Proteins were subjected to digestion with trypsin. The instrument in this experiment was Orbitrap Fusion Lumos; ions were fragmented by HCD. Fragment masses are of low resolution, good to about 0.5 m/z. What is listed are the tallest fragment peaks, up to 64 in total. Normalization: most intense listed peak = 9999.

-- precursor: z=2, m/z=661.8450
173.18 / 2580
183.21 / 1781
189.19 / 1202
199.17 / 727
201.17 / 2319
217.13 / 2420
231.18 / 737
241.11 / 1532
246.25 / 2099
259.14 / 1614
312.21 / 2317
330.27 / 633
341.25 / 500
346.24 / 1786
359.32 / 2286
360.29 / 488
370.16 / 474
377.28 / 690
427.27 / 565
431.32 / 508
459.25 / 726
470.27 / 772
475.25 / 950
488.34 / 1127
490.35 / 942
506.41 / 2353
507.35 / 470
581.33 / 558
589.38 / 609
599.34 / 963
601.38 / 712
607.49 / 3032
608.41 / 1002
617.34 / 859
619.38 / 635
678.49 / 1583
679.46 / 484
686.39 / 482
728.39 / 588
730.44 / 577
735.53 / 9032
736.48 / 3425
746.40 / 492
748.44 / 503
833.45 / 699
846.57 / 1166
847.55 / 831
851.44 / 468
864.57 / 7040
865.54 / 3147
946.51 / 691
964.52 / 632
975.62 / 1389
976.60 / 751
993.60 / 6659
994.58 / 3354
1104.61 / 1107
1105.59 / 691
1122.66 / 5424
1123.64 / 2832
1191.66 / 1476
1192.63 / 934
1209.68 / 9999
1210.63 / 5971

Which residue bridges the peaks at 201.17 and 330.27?
With a residue mass of 129.04, glutamate (E) matches the gap of 129.10.

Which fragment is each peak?
246.25 → y2
359.32 → y3
506.41 → y4
607.49 → y5
678.49 → y6
735.53 → y7
864.57 → y8
993.60 → y9
1122.66 → y10
1209.68 → y11
201.17 → b2
330.27 → b3
459.25 → b4
964.52 → b9
341.25 → y3-H2O
589.38 → y5-H2O
846.57 → y8-H2O
975.62 → y9-H2O
1104.61 → y10-H2O
1191.66 → y11-H2O
183.21 → b2-H2O
312.21 → b3-H2O
946.51 → b9-H2O
173.18 → a2
431.32 → a4
617.34 → a6
488.34 → y4-H2O or y9-H2O(2+)
360.29 → y3 13C
507.35 → y4 13C
608.41 → y5 13C
679.46 → y6 13C
736.48 → y7 13C
865.54 → y8 13C
994.58 → y9 13C
1123.64 → y10 13C
1210.63 → y11 13C

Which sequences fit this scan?
1. ISEEEGATFIVK (0.99)

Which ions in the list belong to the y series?
y2, y3, y4, y5, y6, y7, y8, y9, y10 and y11.

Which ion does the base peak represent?
That's y11 at m/z 1209.68, in other words the last 11 residues (SEEEGATFIVK), charge 1+.